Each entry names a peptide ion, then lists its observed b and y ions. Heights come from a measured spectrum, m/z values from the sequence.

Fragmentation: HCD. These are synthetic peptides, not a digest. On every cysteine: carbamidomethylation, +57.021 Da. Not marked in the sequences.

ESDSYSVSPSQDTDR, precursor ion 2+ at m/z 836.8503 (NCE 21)
175.119 12 y1
217.082 3 b2
290.146 12 y2
332.109 22 b3
391.194 21 y3
419.141 36 b4
506.221 39 y4
582.204 92 b5
627.784 11 y11 2+
634.279 11 y5
669.236 64 b6
671.299 9 y12 2+
721.311 20 y6
728.813 17 y13 2+
768.305 140 b7
772.329 4 y14 2+
818.364 598 y7
855.337 118 b8
905.396 999 y8
952.389 4 b9
1004.464 149 y9
1091.496 318 y10
1167.480 10 b11
1254.560 45 y11
1282.507 4 b12
1341.592 13 y12
1498.582 3 b14

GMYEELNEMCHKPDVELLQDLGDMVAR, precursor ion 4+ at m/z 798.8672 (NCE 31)
175.119 73 y1
189.069 54 b2
238.636 5 y4 2+
246.156 57 y2
345.224 97 y3
352.133 60 b3
381.202 28 y7 2+
476.265 243 y4
481.175 30 b4
502.745 19 y9 2+
591.292 187 y5
610.218 33 b5
648.313 999 y6
723.302 30 b6
761.397 200 y7
837.345 12 b7
867.850 14 b14 2+
876.424 310 y8
917.384 16 b15 2+
966.387 18 b8
981.905 75 b16 2+
1004.483 129 y9
1038.447 122 b17 2+
1048.517 9 y18 2+
1094.989 67 b18 2+
1097.428 8 b9
1117.567 18 y10
1159.019 17 b19 2+
1216.532 159 b20 2+
1359.098 10 b23 2+

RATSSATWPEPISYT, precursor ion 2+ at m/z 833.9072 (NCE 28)
120.066 26 y1
283.129 156 y2
329.193 10 b3
370.161 62 y3
416.225 17 b4
431.214 23 b8 2+
479.741 38 b9 2+
503.257 20 b5
544.262 44 b10 2+
574.294 67 b6
580.298 459 y5
592.788 169 b11 2+
649.330 49 b12 2+
675.342 223 b7
692.846 43 b13 2+
709.340 25 y6
774.378 45 b14 2+
806.393 268 y7
861.421 972 b8
958.474 31 b9
992.472 77 y8
1087.517 999 b10
1093.520 18 y9
1184.569 11 b11
1297.654 324 b12
1384.686 136 b13

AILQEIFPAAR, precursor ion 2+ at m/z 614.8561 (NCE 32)
175.119 79 y1
185.128 573 b2
246.156 20 y2
281.161 21 y5 2+
298.213 166 b3
317.193 32 y3
337.703 5 y6 2+
414.246 651 y4
426.271 33 b4
466.253 33 y8 2+
522.795 23 y9 2+
555.314 92 b5
561.314 761 y5
579.338 3 y10 2+
668.398 15 b6
674.398 649 y6
803.441 999 y7
815.466 3 b7
931.500 448 y8
1044.584 245 y9

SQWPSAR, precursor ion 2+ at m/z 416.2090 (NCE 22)
175.119 6 y1
215.624 7 y4 2+
216.098 747 b2
246.156 3 y2
308.664 90 y5 2+
333.188 29 y3
372.693 13 y6 2+
402.177 136 b3
430.241 839 y4
499.230 5 b4
616.320 999 y5

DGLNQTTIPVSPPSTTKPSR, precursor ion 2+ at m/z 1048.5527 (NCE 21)
175.119 43 y1
359.204 97 y3
528.241 42 b5
629.289 55 b6
730.337 96 b7
843.421 262 b8
905.987 48 y17 2+
970.532 219 y9
991.039 271 y19 2+
1039.542 293 b10
1057.564 122 y10
1126.574 60 b11
1253.685 999 y12
1366.769 115 y13
1467.817 38 y14
1737.902 44 b17

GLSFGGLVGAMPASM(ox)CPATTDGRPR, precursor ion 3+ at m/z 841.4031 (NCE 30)
171.113 107 b2
175.119 77 y1
258.145 132 b3
272.172 52 y2
462.235 41 b5
485.294 251 y4
519.256 44 b6
600.321 48 y5
632.340 44 b7
766.851 306 y14 2+
832.371 207 y15 2+
867.890 146 y16 2+
896.400 999 y17 2+
945.935 623 y18 2+
1002.477 130 y19 2+
1030.987 207 y20 2+
1059.498 491 y21 2+
1133.032 70 y22 2+
1176.548 114 y23 2+

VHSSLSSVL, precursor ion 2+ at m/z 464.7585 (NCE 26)
132.102 999 y1
231.170 249 y2
237.135 72 b2
324.167 57 b3
399.211 62 b8 2+
524.283 134 b5
611.315 157 b6
698.347 663 b7
797.415 365 b8

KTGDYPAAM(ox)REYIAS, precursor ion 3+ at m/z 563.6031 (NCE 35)
106.050 999 y1
177.087 585 y2
230.150 90 b2
283.134 12 b5 2+
287.171 25 b3
290.171 12 y3
331.661 156 b6 2+
367.179 45 b7 2+
402.198 342 b4
554.266 69 b10 2+
565.262 643 b5
618.788 525 b11 2+
662.314 17 b6
700.319 959 b12 2+
733.352 97 b7
738.378 37 y6
756.861 370 b13 2+
792.380 84 b14 2+
804.389 39 b8
1107.525 15 b10

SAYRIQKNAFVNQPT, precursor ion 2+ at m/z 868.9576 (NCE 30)
120.066 76 y1
159.076 17 b2
217.118 999 y2
322.140 11 b3
345.177 69 y3
459.220 58 y4
478.241 119 b4
481.264 9 b8 2+
516.783 37 b9 2+
558.288 28 y5
573.799 13 y10 2+
590.317 74 b10 2+
591.325 101 b5
639.851 127 b11 2+
696.873 182 b12 2+
719.383 344 b6
760.902 613 b13 2+
776.394 13 y7
789.923 13 y13 2+
809.428 87 b14 2+
847.478 137 b7
961.521 74 b8
1018.532 24 y9
1032.558 105 b9
1179.627 155 b10
1278.695 246 b11
1392.738 179 b12
1520.797 206 b13

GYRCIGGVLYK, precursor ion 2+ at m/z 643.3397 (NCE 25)
147.113 404 y1
221.092 10 b2
310.176 756 y2
377.193 54 b3
423.260 237 y3
432.213 105 b8 2+
488.755 162 b9 2+
522.329 14 y4
533.297 15 y9 2+
537.224 14 b4
570.287 80 b10 2+
579.350 34 y5
636.372 104 y6
650.308 74 b5
707.329 36 b6
749.456 27 y7
764.351 88 b7
863.419 503 b8
909.486 64 y8
976.503 999 b9
1139.567 462 b10

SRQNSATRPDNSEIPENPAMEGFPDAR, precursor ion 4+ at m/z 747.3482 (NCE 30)
175.119 41 y1
229.622 14 y4 2+
246.156 301 y2
361.183 7 y3
458.236 225 y4
461.708 12 y8 2+
545.753 114 y10 2+
557.273 83 b10 2+
602.774 12 y11 2+
605.304 76 y5
614.295 25 b11 2+
632.965 25 b17 3+
657.811 26 b12 2+
662.326 411 y6
665.316 57 b18 3+
688.995 10 b19 3+
722.332 404 b13 2+
778.874 916 b14 2+
791.368 324 y7
891.922 347 b16 2+
901.460 13 b8
922.409 443 y8
948.943 999 b17 2+
993.446 78 y9
997.470 24 b18 2+
1032.988 132 b19 2+
1090.499 99 y10
1098.509 14 b20 2+
1191.541 13 b22 2+
1204.542 13 y11

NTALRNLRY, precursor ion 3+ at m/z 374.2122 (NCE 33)
182.081 91 y1
216.098 36 b2
226.137 9 y3 2+
338.182 125 y2
361.209 263 y5 2+
417.751 999 y6 2+
451.266 91 y3
453.269 700 y7 2+
503.793 242 y8 2+
556.320 10 b5
565.309 218 y4

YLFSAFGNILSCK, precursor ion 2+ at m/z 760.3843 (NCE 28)
147.113 139 y1
277.155 999 b2
307.143 183 y2
394.175 410 y3
424.223 179 b3
507.260 232 y4
511.255 59 b4
548.776 45 y10 2+
582.292 81 b5
620.344 80 y5
622.311 211 y11 2+
734.387 122 y6
791.408 606 y7
938.476 655 y8
1009.514 426 y9
1013.509 61 b9
1096.546 650 y10
1243.614 542 y11